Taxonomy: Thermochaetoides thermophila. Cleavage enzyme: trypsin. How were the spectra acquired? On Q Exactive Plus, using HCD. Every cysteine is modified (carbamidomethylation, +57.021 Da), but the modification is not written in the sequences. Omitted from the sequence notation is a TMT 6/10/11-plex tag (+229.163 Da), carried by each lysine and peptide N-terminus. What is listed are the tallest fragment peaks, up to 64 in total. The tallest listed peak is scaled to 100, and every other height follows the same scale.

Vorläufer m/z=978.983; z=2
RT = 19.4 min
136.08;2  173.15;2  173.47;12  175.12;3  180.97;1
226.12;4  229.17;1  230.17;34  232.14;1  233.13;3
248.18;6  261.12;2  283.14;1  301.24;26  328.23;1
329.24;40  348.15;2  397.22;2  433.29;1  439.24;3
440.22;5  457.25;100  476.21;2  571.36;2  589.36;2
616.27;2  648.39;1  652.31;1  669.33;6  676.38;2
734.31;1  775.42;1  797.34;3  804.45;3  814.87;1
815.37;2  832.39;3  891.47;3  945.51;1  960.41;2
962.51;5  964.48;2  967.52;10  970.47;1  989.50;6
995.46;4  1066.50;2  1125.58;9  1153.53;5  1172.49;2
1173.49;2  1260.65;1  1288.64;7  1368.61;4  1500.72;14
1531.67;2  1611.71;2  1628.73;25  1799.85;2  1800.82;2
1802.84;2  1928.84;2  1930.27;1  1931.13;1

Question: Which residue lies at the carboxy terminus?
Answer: R = arginine.

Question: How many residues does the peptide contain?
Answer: 15 residues.

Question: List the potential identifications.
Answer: VPYSQSAYYPDPQGR, probability 99%

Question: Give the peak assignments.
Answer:
136.08  imm Y
175.12  y1
226.12  PQ internal
230.17  tag ion
232.14  y2
233.13  PY-CO internal
261.12  PY internal
283.14  PQG internal
301.24  a1
329.24  b1
348.15  PYS internal
439.24  y4-H2O
440.22  y4-NH3
457.25  y4
476.21  PYSQ internal
589.36  b3
648.39  a4
652.31  y6-NH3
669.33  y6
676.38  b4
804.45  b5
814.87  y14++
815.37  y7-NH3
832.39  y7
891.47  b6
962.51  b7
970.47  parent-NH3++
995.46  y8
1066.50  y9
1125.58  b8
1153.53  y10
1260.65  a9
1288.64  b9
1368.61  y12
1500.72  b11
1531.67  y13
1611.71  y14-NH3
1628.73  y14

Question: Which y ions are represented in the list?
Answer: y1, y2, y4, y6, y7, y8, y9, y10, y12, y13 and y14.

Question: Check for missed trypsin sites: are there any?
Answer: None present.

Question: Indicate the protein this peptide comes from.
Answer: SH3b domain-containing protein (CTHT_0064900, G0SG36, Chaetomium thermophilum), residues 129 to 143.